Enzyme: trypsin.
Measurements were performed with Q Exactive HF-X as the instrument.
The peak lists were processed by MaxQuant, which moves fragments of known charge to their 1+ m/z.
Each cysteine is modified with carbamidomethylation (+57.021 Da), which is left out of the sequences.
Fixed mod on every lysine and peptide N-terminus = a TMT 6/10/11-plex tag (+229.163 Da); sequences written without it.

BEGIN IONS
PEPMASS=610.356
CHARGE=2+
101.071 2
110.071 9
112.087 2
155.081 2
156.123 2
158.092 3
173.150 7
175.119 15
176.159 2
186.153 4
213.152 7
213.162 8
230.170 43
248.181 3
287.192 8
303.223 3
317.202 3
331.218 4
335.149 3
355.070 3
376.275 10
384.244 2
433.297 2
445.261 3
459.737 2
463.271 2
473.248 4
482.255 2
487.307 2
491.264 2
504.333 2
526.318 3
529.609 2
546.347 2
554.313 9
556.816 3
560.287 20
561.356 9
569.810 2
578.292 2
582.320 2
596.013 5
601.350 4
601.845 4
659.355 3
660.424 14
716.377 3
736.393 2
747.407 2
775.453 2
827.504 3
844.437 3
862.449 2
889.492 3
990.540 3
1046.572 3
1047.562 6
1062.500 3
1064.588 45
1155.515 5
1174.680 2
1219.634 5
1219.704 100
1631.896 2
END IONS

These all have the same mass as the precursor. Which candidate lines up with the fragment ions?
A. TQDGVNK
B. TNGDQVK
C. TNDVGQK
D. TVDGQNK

Answer: C (TNDVGQK).

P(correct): 0.99
Peak identities: 101.071: imm. Q, 230.170: intact tag, 303.223: a1, 331.218: b1, 376.275: y1, 445.261: b2, 487.307: y2-NH3, 504.333: y2, 560.287: b3, 561.356: y3, 601.350: precursor-H2O 2+, 601.845: precursor-NH3 2+, 659.355: b4, 660.424: y4, 716.377: b5, 775.453: y5, 844.437: b6, 889.492: y6, 1219.704: precursor